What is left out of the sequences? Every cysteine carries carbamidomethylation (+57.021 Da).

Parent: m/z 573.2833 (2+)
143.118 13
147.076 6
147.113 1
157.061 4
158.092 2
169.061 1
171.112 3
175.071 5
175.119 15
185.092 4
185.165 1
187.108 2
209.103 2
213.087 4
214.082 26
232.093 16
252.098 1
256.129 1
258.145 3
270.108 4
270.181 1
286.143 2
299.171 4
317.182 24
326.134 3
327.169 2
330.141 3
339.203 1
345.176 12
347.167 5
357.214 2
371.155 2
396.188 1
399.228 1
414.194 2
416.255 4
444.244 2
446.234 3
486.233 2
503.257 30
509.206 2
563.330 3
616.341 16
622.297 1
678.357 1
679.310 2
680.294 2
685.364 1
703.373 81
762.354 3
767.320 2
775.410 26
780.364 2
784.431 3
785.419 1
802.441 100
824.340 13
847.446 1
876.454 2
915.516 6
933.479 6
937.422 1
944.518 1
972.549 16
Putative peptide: DPGTPDQFLR [90%]
Chemical formula: C50H76N14O17 | Share of listed intensity explained: 14% | Bonds covered: 6 of 9 | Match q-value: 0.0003 | Taxon: Homo sapiens | Precursor neutral mass: 1144.552 Da | Stretches of unproven order: D1-P2, Q7-L9
Ions assigned: 175.119 = y(1)+; 563.330 = y(4)+; 678.357 = y(5)+; 775.410 = y(6)+; 876.454 = y(7)+; 933.479 = y(8)+; 213.087 = b(2)+; 270.108 = b(3)+; 371.155 = b(4)+; 158.092 = y(1)-NH3+; 252.098 = b(3)-H2O+; 185.092 = a(2)+
Probably mixed in: SSGIVSLGVGDR/2 at m/z 573.81, with 175.071 = b(2)+; 232.093 = b(3)+; 345.176 = b(4)+; 347.167 = y(3)+; 444.244 = b(5)+; 446.234 = y(4)+; 503.257 = y(5)+; 616.341 = y(6)+; 703.373 = y(7)+; 802.441 = y(8)+; 972.549 = y(10)+

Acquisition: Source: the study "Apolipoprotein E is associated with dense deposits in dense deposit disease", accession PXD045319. The sample was prepared from Homo sapiens. FFPE kidney sections; glomeruli laser-microdissected, heat-extracted in Tris/zwittergent, reduced (TCEP), alkylated, trypsin/LysC digested; nanoLC C18 80-min gradient, DDA on Orbitrap Exploris 480 or Q Exactive HF. Sample conditions: material: laser-microdissected glomeruli (FFPE kidney biopsy); clinical group: dense deposit disease. Digested with trypsin.